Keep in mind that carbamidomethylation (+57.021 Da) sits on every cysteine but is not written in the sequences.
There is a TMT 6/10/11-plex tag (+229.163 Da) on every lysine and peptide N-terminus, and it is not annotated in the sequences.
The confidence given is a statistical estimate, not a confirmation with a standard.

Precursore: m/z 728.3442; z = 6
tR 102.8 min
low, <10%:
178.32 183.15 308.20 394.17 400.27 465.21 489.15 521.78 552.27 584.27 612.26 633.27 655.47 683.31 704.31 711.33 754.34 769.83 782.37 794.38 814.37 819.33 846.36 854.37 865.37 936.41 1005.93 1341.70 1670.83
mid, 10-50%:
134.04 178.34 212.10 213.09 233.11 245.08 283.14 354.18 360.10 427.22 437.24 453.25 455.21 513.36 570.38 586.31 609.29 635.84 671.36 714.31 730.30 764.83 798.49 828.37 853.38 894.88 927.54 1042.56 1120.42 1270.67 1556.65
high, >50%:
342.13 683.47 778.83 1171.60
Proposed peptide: LGLGIDEDEVAAEEPNAAVPDEIPPLEGDEDASRMEEVD
Match confidence: 90%
Modified residues: only the fixed ones
Formula: C181[13C]4H291N44[15N]O74S
Theoretical neutral mass: 4364.0216 Da
Intensity explained: 56%
Cleavages seen: 17 of 38
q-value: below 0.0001
Source protein: Heat shock protein HSP 90-beta (HSP90AB1, P08238)
Protein positions: 686-724
Species: Homo sapiens
Stretches of unproven order: L1-G2, A12-E14, P15-I23, P25-D31, S33-E37
Fragment ions:
- 1171.60: b9
- 342.13: int PDE
- 683.47: b5
- 570.38: b4
- 894.88: y16²⁺
- 1042.56: b8
- 798.49: b6
- 134.04: y1
- 455.21: int PDEI
- 513.36: b3
- 283.14: int PNA
- 354.18: int PNAA
- 927.54: b7
- 360.10: int DED
- 453.25: int PNAAV
- 1270.67: b10
- 233.11: y2
- 437.24: int EIPP
- 609.29: int PPLEGD
- 1341.70: b11
- 552.27: int PDEIP
- 489.15: int DEDE
- 865.37: y7
- 1670.83: b14
- 655.47: a5
- 936.41: y8
- 846.36: y15²⁺
- 400.27: b2
- 308.20: int IPP

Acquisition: The sample was sourced from Homo sapiens. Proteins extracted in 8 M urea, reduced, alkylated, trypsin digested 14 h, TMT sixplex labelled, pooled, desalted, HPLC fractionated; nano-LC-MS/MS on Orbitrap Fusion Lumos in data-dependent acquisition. Conditions of this sample: material: cultured cells. Proteins were digested with trypsin. Note that the data were acquired on Orbitrap Fusion Lumos with HCD fragmentation.